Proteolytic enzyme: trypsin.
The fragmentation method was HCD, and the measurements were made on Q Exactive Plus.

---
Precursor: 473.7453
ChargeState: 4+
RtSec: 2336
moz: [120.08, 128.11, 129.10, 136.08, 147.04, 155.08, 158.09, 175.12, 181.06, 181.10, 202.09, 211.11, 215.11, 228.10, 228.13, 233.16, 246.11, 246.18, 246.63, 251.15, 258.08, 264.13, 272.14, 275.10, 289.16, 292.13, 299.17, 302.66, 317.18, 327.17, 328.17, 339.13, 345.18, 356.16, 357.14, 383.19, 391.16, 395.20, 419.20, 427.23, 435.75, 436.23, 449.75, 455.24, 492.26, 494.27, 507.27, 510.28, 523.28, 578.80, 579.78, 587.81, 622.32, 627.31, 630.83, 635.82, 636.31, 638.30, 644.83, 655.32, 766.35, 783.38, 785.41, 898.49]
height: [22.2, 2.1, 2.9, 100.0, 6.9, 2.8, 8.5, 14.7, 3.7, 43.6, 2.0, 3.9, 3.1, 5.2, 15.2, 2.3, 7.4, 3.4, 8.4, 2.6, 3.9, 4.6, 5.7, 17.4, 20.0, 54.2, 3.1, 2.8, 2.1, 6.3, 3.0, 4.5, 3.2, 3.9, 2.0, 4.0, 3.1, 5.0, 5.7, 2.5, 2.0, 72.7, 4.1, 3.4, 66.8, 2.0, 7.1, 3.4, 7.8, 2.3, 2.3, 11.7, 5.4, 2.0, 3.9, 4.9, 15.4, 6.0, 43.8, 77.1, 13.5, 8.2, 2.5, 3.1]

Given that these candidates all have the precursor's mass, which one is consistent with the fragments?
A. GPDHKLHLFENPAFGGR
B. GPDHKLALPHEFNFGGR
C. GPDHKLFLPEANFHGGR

Choice A, GPDHKLHLFENPAFGGR. Tally of matched b and y ions: 12 for A, 4 for B and 3 for C.

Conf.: very high
Peak assignments: [(175.12, "y1"), (289.16, "y3"), (436.23, "y4"), (507.27, "y5"), (302.66, "y6 2+"), (155.08, "b2"), (785.41, "b7"), (898.49, "b8"), (449.75, "b8 2+"), (523.28, "b9 2+"), (587.81, "b10 2+"), (644.83, "b11 2+"), (158.09, "y1-NH3"), (215.11, "y2-NH3"), (272.14, "y3-NH3"), (419.20, "y4-NH3"), (578.80, "b10-H2O 2+"), (635.82, "b11-H2O 2+"), (636.31, "b11-NH3 2+"), (391.16, "internal FEN"), (494.27, "internal DHKL"), (120.08, "Imm-F")]